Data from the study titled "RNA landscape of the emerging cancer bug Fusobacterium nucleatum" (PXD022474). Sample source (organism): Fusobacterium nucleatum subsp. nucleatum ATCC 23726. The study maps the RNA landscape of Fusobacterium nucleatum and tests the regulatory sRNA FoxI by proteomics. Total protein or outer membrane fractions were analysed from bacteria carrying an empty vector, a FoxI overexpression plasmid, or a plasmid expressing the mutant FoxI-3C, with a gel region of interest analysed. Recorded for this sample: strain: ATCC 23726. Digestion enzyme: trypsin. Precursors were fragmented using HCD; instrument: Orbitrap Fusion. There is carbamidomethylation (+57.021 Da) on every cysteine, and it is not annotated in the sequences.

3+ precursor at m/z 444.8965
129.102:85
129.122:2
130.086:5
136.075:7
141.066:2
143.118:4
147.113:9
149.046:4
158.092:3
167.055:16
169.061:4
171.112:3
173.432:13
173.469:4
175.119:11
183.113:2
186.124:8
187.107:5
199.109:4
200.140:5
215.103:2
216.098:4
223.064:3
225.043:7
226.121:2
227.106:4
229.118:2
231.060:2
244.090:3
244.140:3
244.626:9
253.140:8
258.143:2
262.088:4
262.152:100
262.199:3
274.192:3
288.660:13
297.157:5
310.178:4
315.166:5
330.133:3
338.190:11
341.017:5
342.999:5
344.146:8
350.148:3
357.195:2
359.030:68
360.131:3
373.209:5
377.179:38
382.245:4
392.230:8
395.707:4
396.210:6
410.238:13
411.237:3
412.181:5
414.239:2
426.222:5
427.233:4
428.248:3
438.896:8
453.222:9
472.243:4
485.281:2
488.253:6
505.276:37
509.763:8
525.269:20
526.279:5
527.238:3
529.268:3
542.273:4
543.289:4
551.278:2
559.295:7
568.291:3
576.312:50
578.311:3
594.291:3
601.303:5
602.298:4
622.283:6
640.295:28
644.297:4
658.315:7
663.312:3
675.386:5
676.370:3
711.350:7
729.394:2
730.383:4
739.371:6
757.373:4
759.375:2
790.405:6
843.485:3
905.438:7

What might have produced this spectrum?
EGKLDDVAKDSR, probability 0.99

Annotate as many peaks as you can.
175.119 → y(1)
262.152 → y(2)
377.179 → y(3)
505.276 → y(4)
253.140 → y(4)^2
576.312 → y(5)
288.660 → y(5)^2
675.386 → y(6)
338.190 → y(6)^2
790.405 → y(7)
395.707 → y(7)^2
905.438 → y(8)
453.222 → y(8)^2
509.763 → y(9)^2
315.166 → b(3)
428.248 → b(4)
658.315 → b(6)
757.373 → b(7)
158.092 → y(1)-NH3
244.140 → y(2)-H2O
488.253 → y(4)-NH3
244.626 → y(4)-NH3^2
169.061 → b(2)-H2O
297.157 → b(3)-H2O
410.238 → b(4)-H2O
525.269 → b(5)-H2O
640.295 → b(6)-H2O
739.371 → b(7)-H2O
438.896 → p-H2O^3
143.118 → internal VA-CO
171.112 → internal VA
186.124 → internal GK
187.107 → internal DV-CO
200.140 → internal AK
215.103 → internal DV
229.118 → internal LD
231.060 → internal DD
330.133 → internal DDV
344.146 → internal LDD
414.239 → internal GKLD
472.243 → internal KLDD

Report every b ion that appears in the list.
b3, b4, b6 and b7.

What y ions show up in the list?
y1, y2, y3, y4, y5, y6, y7, y8 and y9.

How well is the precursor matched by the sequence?
The error is -0.3 ppm relative to the theoretical m/z of 444.8966.

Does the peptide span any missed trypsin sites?
2 altogether: after K3 and K9.